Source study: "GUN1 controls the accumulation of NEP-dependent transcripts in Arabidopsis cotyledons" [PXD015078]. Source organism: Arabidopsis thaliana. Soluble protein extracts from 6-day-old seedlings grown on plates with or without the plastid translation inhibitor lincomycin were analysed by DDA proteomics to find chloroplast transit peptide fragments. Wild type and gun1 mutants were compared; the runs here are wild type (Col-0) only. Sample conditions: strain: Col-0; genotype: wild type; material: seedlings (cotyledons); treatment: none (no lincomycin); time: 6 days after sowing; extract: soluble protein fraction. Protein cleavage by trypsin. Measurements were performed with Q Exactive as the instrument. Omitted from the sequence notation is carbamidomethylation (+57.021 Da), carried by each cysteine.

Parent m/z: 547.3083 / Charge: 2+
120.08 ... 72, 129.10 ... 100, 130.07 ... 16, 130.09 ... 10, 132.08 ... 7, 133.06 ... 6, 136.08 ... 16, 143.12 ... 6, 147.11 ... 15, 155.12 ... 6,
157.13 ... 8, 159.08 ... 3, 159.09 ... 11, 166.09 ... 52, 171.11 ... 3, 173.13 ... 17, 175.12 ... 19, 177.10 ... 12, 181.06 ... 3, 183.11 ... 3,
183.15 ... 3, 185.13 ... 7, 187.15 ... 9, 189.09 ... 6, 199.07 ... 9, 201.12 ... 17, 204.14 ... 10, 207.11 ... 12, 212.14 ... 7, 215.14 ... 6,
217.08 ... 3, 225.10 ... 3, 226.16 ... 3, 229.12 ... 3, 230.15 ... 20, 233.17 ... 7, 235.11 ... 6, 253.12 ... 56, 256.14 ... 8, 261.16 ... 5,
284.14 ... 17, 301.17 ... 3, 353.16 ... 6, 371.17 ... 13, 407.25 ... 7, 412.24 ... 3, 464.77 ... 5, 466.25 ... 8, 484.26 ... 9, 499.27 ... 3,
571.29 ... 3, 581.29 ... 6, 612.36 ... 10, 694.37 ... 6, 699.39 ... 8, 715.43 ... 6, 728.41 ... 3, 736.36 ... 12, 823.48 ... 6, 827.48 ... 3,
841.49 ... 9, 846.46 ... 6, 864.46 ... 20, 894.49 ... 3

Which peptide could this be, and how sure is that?
TKKPWSLSF [0.98]

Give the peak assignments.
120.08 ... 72 immonium F, 129.10 ... 100 ?, 130.07 ... 16 ?, 130.09 ... 10 ?, 132.08 ... 7 ?, 133.06 ... 6 ?, 136.08 ... 16 ?, 143.12 ... 6 ?, 147.11 ... 15 ?, 155.12 ... 6 ?,
157.13 ... 8 ?, 159.08 ... 3 ?, 159.09 ... 11 immonium W, 166.09 ... 52 y1, 171.11 ... 3 ?, 173.13 ... 17 ?, 175.12 ... 19 ?, 177.10 ... 12 ?, 181.06 ... 3 ?, 183.11 ... 3 ?,
183.15 ... 3 ?, 185.13 ... 7 ?, 187.15 ... 9 ?, 189.09 ... 6 ?, 199.07 ... 9 ?, 201.12 ... 17 ?, 204.14 ... 10 ?, 207.11 ... 12 ?, 212.14 ... 7 b2-H2O, 215.14 ... 6 ?,
217.08 ... 3 ?, 225.10 ... 3 ?, 226.16 ... 3 ?, 229.12 ... 3 ?, 230.15 ... 20 b2, 233.17 ... 7 ?, 235.11 ... 6 y2-H2O, 253.12 ... 56 y2, 256.14 ... 8 ?, 261.16 ... 5 ?,
284.14 ... 17 ?, 301.17 ... 3 ?, 353.16 ... 6 internal-PWS-H2O, 371.17 ... 13 internal-PWS, 407.25 ... 7 ?, 412.24 ... 3 b7-H2O 2+, 464.77 ... 5 b8 2+, 466.25 ... 8 ?, 484.26 ... 9 internal-PWSL, 499.27 ... 3 internal-KPWS,
571.29 ... 3 internal-PWSLS, 581.29 ... 6 ?, 612.36 ... 10 ?, 694.37 ... 6 ?, 699.39 ... 8 ?, 715.43 ... 6 ?, 728.41 ... 3 b6, 736.36 ... 12 y6, 823.48 ... 6 b7-H2O, 827.48 ... 3 ?,
841.49 ... 9 b7, 846.46 ... 6 y7-H2O, 864.46 ... 20 y7, 894.49 ... 3 ?

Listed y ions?
y1, y2, y6 and y7.

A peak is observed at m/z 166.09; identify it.
You are looking at y1 at m/z 166.09, which corresponds to the last residue (F), charge 1+.

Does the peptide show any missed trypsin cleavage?
1, after K2.

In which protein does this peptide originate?
Fructose-bisphosphate aldolase 6, cytosolic (FBA6, Q9SJQ9), residues 286 to 294 (other genes whose proteins hold it: 3).